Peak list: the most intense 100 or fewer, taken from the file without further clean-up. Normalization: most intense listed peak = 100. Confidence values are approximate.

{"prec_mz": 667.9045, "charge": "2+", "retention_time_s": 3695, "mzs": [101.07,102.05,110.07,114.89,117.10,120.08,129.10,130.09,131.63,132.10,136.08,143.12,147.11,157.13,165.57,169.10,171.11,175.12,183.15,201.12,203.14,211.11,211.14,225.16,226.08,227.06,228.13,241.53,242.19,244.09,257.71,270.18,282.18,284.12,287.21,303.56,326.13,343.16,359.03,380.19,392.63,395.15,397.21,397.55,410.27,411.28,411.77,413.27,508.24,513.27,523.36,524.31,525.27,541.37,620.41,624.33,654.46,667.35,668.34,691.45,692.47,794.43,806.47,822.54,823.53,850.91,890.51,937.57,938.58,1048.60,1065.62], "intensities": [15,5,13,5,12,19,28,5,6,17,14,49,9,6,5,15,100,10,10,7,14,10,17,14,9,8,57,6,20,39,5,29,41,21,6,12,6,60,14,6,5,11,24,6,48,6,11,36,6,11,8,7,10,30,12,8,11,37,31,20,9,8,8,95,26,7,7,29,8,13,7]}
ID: AVVQDPALKPLAL
Reliability: 99%
Calculated monoisotopic mass: 1333.7969 Da | Precursor error: -1.9 ppm | Share of listed intensity explained: 66% | Bond coverage: 9 of 12 | Source protein: Carbonic anhydrase 2 (CA2, P00921) | Residues: 37-49 | Protein's organism: Bos taurus
Assigned peaks:
y1 132.10
y2 203.14
y4 413.27
y5 541.37
y6 654.46
y8 822.54
y8 2+ 411.77
y9 937.57
y10 1065.62
b2 171.11
b3 270.18
b5 513.27
b8 794.43
y10-NH3 1048.60
y10-H2O 2+ 524.31
a2 143.12
a3 242.19
int. PA 169.10
int. PL-CO 183.15
int. PL 211.14
int. VQ 228.13
int. QD 244.09
int. PAL 282.18
int. DPA 284.12
int. VQD 343.16
int. DPAL 397.21
int. PALK 410.27
int. PALKPL 620.41
Imm-Q 101.07
int. PALK M+1 411.28
y9 M+1 938.58

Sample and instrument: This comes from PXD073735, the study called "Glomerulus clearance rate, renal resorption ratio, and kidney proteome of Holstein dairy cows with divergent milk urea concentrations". The sample was taken from Bos taurus. Conditions of this sample: strain: German Holstein; material: kidney cortex and medulla; medium: total mixed ration, 15% crude protein. Protein cleavage by trypsin. The data come from Q Exactive HF.